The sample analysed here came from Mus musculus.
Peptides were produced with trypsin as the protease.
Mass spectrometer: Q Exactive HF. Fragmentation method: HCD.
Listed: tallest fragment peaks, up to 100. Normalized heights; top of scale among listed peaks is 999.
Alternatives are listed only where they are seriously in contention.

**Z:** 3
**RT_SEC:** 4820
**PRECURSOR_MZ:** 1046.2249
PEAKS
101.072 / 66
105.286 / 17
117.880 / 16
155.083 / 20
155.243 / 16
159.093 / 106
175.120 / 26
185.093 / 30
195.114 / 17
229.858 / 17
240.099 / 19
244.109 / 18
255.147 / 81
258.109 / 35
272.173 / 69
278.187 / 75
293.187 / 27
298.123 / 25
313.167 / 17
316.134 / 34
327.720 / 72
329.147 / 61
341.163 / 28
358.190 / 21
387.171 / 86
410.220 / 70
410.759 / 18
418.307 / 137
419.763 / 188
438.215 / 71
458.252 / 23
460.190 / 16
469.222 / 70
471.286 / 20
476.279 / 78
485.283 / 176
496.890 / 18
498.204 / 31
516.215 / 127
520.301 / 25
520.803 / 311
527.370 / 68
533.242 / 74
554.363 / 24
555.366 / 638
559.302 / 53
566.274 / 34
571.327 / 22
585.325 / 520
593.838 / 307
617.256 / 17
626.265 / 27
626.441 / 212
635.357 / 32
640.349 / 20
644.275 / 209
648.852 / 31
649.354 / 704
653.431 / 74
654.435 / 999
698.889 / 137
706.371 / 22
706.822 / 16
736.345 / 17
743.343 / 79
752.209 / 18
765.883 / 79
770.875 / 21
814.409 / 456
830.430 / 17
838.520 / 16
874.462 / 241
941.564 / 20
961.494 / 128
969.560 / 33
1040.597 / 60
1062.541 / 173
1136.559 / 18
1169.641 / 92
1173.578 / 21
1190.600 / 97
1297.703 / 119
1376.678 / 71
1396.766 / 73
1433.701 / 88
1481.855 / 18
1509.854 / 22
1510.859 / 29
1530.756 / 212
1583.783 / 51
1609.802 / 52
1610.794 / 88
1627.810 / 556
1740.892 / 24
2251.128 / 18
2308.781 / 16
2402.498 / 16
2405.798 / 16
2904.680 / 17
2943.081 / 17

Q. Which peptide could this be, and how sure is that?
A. [+304.2071]-LHVPSMAEQVLPPGWQTSPAFTWPR - firm

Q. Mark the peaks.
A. 175.12: y1, 272.17: y2, 458.25: y3, 559.30: y4, 706.37: y5, 874.46: y7, 961.49: y8, 1062.54: y9, 1190.60: y10, 1376.68: y11, 1433.70: y12, 1530.76: y13, 765.88: y13^2, 1627.81: y14, 814.41: y14^2, 1740.89: y15, 418.31: b1, 555.37: b2, 278.19: b2^2, 654.44: b3, 327.72: b3^2, 838.52: b5, 419.76: b5^2, 969.56: b6, 485.28: b6^2, 1040.60: b7, 520.80: b7^2, 1169.64: b8, 585.33: b8^2, 1297.70: b9, 649.35: b9^2, 1396.77: b10, 698.89: b10^2, 1509.85: b11, 255.15: y2-17, 1173.58: y10-17, 1609.80: y14-18, 1610.79: y14-17, 410.76: b5-18^2, 476.28: b6-18^2, 640.35: b9-18^2, 527.37: a2, 626.44: a3, 941.56: a6, 1481.86: a11, 155.08: PG internal, 185.09: PS internal, 195.11: PP internal, 240.10: EQ-18 internal, 244.11: GW internal, 258.11: EQ internal, 298.12: PSM-18 internal, 316.13: PSM internal, 329.15: AEQ internal, 341.16: PGW internal, 387.17: PSMA internal, 438.22: PPGW internal, 460.19: MAEQ internal, 469.22: PGWQ internal, 516.22: PSMAE internal, 566.27: PPGWQ internal, 644.28: PSMAEQ internal, 101.07: immonium Q, 159.09: immonium W, 1510.86: b11+i

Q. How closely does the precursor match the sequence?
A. That is an error of +7.6 ppm, since the calculated m/z is 1046.2169.

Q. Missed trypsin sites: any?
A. No site was missed.

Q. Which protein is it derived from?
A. Amine oxidase (Aoc1l3, Q6WIZ7), residues 696 to 720.